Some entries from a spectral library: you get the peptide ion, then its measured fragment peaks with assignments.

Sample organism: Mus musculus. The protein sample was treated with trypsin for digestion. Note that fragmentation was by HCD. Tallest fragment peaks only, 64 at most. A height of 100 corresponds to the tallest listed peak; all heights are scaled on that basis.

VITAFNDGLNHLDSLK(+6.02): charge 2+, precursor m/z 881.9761
BEGIN PEAKS
101.071=10
104.053=25
120.081=38 "imm F"
127.087=10
135.122=15 "y1-H2O"
136.076=21
136.106=10 "y1-NH3"
145.097=14 "int TA-CO"
153.133=30 "y1"
155.081=9 "int TA-H2O"
173.092=17 "int TA"
175.119=14
185.165=100 "a2"
186.087=8
197.128=10 "int IT-H2O"
213.160=68 "b2"
215.139=14 "int IT"
221.128=26
249.123=12
262.119=8 "int FN"
268.165=11
270.181=8
292.129=10
296.197=35 "b3-H2O"
305.571=26
314.207=32 "b3"
320.160=13 "int TAF"
329.193=10
353.248=24 "y3"
367.233=25 "b4-H2O"
369.200=18
371.138=10
382.143=7
385.243=11 "b4"
419.228=8
428.160=15
468.275=21 "y4"
557.288=16
581.358=17 "y5"
614.309=27
616.321=9 "y11^2"
689.857=16 "y12^2"
718.418=19 "y6"
721.316=11
725.373=8 "y13^2"
725.873=8 "y13^2+i"
745.345=11
775.895=12 "y14^2"
776.398=17 "y14^2+i"
777.389=10
815.425=9
832.462=23 "y7"
834.394=10
842.401=26
899.421=42
1002.565=39 "y9"
1010.453=8
1027.478=17
1117.595=20 "y10"
1125.510=8
1231.637=33 "y11"
1378.714=18 "y12"
1449.738=10 "y13"
1550.788=14 "y14"
END PEAKS
P(correct): 99%

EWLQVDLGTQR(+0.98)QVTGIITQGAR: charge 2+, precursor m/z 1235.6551
BEGIN PEAKS
101.071=13 "imm Q"
126.055=8
130.065=8
138.055=14
157.061=8
159.092=8 "imm W"
168.066=6
175.119=25 "y1"
178.053=7
201.123=5 "int VT"
204.086=24
228.134=6 "int QV"
242.150=58 "int LQ"
286.151=6 "y3-NH3"
288.134=23 "a2"
298.119=32 "b2-H2O"
303.177=49 "y3"
305.564=65
316.129=57 "b2"
325.149=6
343.161=25 "int QVD"
383.207=15
411.201=50 "b3-H2O"
428.229=17 "int WLQ"
429.211=24 "b3"
431.236=22 "y4"
439.219=6
456.245=25 "int LQVD"
460.219=6
488.217=5
505.240=6
532.283=90 "y5"
539.261=30 "b4-H2O"
548.261=7
557.272=22 "b4"
638.328=19 "b5-H2O"
645.367=100 "y6"
656.341=22 "b5"
753.353=8 "b6-H2O"
758.449=7 "y7"
771.369=7 "b6"
815.472=72 "y8"
884.447=6 "b7"
916.520=94 "y9"
1009.990=6
1015.588=43 "y10"
1143.646=57 "y11"
1205.642=7
1214.150=14
1214.661=24
1257.732=15
1283.707=8 "y12-NH3"
1300.727=22 "y12"
1321.657=14
1411.767=6 "y13-NH3"
1428.793=8 "y13"
1529.841=7 "y14"
1543.849=15
1569.832=21 "y15-NH3"
1586.847=24 "y15"
1771.960=7
1797.947=6 "y17-NH3"
1798.938=12
1814.966=6 "y17"
END PEAKS
P(correct): 90%